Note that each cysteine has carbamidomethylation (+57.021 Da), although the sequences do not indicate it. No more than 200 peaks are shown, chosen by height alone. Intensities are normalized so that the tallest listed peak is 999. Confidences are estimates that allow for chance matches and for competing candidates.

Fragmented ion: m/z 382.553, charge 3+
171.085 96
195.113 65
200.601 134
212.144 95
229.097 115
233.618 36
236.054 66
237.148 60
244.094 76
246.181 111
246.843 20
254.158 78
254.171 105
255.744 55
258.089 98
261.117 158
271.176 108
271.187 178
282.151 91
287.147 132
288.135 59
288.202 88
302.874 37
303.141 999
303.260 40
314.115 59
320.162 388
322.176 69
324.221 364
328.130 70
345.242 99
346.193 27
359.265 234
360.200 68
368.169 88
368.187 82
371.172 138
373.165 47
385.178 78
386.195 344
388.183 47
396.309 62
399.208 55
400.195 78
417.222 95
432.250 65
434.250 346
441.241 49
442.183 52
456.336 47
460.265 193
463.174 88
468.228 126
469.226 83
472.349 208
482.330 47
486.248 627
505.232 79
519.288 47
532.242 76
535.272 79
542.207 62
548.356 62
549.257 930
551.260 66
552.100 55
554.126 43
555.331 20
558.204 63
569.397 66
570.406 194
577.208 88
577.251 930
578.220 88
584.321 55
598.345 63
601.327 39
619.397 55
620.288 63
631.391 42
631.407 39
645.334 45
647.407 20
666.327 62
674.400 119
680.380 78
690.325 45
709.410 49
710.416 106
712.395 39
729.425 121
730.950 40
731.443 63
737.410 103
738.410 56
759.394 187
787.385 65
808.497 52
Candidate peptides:
* YRPCPLLVK: 0.95
Formula: C53H88N14O12S | Calculated mass: 1144.6427 Da | Backbone bonds with an ion: 5 of 8 | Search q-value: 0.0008 | Species: Caulobacter vibrioides | Residues whose order the peaks leave open: Y1-P3, V8-K9
Annotation: 303.141 = b2-NH3+, 549.257 = a4+, 577.251 = b4+, 359.265 = y3+, 472.349 = y4+, 759.394 = a6+, 371.172 = internal CPL, 200.601 = b3-NH3++, 468.228 = internal PCPL, 729.425 = y6+, 246.181 = y2+, 417.222 = b3+, 400.195 = b3-NH3+, 680.380 = internal PCPLLV, 569.397 = y5+, 787.385 = b6+, 399.208 = b3-H2O+, 712.395 = y6-NH3+

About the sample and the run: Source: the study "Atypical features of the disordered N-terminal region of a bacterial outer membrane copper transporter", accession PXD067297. The sample was obtained from Caulobacter vibrioides NA1000. Digestion was done with trypsin. The peptides were measured on timsTOF Pro.